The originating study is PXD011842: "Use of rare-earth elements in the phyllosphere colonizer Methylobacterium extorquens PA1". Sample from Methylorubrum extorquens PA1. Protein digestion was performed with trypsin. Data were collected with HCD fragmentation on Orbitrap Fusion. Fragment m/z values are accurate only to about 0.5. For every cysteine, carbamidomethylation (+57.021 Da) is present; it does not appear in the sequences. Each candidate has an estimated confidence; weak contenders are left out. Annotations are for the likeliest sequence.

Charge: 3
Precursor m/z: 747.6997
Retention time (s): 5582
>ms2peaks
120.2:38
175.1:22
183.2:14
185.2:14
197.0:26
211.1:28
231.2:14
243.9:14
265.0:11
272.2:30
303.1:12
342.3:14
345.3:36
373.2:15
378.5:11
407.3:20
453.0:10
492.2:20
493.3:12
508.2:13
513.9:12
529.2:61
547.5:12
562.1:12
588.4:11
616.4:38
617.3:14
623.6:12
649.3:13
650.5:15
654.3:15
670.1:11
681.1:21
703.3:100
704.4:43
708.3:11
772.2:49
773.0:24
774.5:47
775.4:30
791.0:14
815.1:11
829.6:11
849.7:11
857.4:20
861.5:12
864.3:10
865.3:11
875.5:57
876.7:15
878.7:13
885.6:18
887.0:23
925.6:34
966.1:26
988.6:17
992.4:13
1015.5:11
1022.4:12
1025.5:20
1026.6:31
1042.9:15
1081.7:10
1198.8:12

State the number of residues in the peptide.
A total of 21 residues.

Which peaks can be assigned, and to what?
  120.2 imm(F)
  175.1 y1
  303.1 y3
  373.2 b4-H2O
  529.2 y5
  616.4 y6
  617.3 y6 13C
  649.3 b6-H2O
  650.5 y13++
  703.3 y7
  704.4 y7 13C
  774.5 y8
  775.4 y8 13C
  857.4 y9-H2O or b16++
  875.5 y9
  925.6 y17++
  988.6 y10
  1015.5 a9
  1198.8 y12

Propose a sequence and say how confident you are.
EGGFFEFQTPILTASSPEGAR
Conf.: near certain, 99%

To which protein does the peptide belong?
Aspartate--tRNA(Asp/Asn) ligase (aspS, B7KN33), residues 158 to 178.